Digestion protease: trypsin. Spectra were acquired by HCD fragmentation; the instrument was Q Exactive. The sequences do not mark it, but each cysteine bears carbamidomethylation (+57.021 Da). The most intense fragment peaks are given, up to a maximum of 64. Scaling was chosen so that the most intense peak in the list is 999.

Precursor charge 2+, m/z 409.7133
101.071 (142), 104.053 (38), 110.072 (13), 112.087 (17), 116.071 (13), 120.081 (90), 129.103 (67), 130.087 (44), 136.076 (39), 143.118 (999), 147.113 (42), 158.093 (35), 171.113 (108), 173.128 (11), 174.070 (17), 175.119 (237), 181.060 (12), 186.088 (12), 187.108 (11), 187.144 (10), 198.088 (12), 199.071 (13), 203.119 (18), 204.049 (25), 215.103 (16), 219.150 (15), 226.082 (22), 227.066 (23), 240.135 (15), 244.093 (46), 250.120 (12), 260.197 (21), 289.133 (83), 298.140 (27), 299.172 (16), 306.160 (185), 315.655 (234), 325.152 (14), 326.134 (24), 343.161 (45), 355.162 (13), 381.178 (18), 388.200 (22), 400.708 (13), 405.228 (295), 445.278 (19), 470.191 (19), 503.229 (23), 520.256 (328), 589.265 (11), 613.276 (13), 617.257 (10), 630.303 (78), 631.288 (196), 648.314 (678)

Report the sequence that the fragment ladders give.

The precursor m/z of 409.7133 at charge 2+ translates to a neutral mass of 817.412 Da.

Beginning at water plus a proton (19.018), read the y ions from the C-terminus:
y1 175.119: +156.101 = R
y2 306.160: +131.041 = M
y3 405.228: +99.068 = V
y4 520.256: +115.028 = D
y5 648.314: +128.058 = Q
The gap from the last y ion to the whole peptide (MH+) is 170.11, which corresponds to a gap consistent with A + V, or G + L/I

b ions, from the N-terminus, starting at a proton (1.007):
b2 171.113: +170.106 = a gap consistent with A + V, or G + L/I
b3 299.172: +128.059 = Q

The steps fix <gap 170.106>QDVMR, where a mass stands for residues that they leave open.

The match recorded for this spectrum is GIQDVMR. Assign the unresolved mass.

Gap 170.106 -> GI (170.106)
Its calculated mass is 817.412 Da, and the precursor gives 817.412.

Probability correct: 99%
Peak assignments: 101.071: imm Q | 104.053: imm M | 112.087: imm R-NH3 | 143.118: a2 | 158.093: y1-NH3 | 171.113: b2 | 175.119: y1 | 187.108: internal DV-CO | 215.103: internal DV | 244.093: internal QD | 289.133: y2-NH3 | 299.172: b3 | 306.160: y2 | 315.655: y5-H2O^2+ | 343.161: internal QDV | 388.200: y3-NH3 | 400.708: parent-H2O^2+ | 405.228: y3 | 503.229: y4-NH3 | 520.256: y4 | 630.303: y5-H2O | 631.288: y5-NH3 | 648.314: y5